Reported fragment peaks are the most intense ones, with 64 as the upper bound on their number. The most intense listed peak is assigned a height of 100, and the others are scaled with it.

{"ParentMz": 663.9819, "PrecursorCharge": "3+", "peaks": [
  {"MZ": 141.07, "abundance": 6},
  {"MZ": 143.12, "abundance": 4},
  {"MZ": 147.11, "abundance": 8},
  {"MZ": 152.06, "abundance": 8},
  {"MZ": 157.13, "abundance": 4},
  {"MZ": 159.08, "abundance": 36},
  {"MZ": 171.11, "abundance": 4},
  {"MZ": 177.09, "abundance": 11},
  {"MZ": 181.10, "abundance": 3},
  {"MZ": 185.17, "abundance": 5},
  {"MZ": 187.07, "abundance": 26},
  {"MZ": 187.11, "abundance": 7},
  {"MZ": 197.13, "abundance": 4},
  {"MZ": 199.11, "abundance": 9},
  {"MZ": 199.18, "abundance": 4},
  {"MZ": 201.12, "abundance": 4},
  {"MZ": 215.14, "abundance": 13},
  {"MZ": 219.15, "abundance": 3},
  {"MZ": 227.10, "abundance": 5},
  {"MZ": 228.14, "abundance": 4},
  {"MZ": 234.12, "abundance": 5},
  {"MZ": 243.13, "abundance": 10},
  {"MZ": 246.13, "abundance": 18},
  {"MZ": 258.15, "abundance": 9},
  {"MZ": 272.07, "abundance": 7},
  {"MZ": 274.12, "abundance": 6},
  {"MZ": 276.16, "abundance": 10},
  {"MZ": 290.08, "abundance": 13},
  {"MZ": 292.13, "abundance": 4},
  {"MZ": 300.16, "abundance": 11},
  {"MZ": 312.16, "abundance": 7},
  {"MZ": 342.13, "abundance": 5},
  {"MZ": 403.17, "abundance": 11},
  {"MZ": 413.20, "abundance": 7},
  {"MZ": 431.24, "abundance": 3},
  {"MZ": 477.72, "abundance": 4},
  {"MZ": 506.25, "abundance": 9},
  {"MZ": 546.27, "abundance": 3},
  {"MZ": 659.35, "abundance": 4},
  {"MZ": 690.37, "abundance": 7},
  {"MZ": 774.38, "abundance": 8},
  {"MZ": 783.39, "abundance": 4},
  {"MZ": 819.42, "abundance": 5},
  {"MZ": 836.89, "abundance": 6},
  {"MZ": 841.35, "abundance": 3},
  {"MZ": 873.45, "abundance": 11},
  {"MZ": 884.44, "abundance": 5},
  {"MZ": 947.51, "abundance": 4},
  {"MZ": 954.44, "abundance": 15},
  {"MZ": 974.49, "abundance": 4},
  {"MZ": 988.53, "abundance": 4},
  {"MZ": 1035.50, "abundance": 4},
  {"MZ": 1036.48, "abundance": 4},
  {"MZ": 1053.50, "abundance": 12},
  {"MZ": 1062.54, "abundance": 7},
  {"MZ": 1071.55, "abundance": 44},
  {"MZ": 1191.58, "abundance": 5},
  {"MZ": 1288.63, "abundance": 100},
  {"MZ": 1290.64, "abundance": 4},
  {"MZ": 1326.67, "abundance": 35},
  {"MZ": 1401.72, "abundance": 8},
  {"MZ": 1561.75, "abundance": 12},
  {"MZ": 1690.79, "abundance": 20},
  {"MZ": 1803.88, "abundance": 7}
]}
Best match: DALEC(+57.02)LPEDKEALTEEK (99%)
PTMs: carbamidomethylation on C5
Calculated monoisotopic mass: 1988.9249 Da
Precursor mass error: -0.5 ppm
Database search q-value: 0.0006
From protein: Ubiquitin-like modifier-activating enzyme 1 (Uba1, Q02053)
Species: Mus musculus
Termini: one end was not made by the enzyme
Labelled peaks: 147.11 = y1, 159.08 = a2, 187.07 = b2, 197.13 = internal LT-H2O, 199.11 = internal PE-CO, 215.14 = internal LT, 227.10 = internal PE, 243.13 = internal LE, 246.13 = internal C(+57.02)L-CO, 258.15 = y2-H2O, 272.07 = internal EC(+57.02)-H2O, 274.12 = internal C(+57.02)L, 276.16 = y2, 290.08 = internal EC(+57.02), 300.16 = b3, 342.13 = internal PED, 403.17 = internal LEC(+57.02), 506.25 = y4, 690.37 = y6, 819.42 = y7, 836.89 = y14-H2O++, 947.51 = y8, 1062.54 = y9, 1191.58 = y10, 1288.63 = y11, 1401.72 = y12, 1561.75 = y13, 1690.79 = y14, 1803.88 = y15

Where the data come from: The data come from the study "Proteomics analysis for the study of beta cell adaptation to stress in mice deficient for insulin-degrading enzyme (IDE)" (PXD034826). In terms of species, the sample is from Mus musculus. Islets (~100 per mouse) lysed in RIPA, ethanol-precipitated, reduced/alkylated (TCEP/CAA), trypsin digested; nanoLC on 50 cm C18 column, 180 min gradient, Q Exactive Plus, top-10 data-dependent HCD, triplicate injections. The sample: strain: NOD; material: pancreatic islets. Cleavage enzyme: trypsin. Where isotope peaks gave a fragment's charge, it was converted to its singly charged m/z.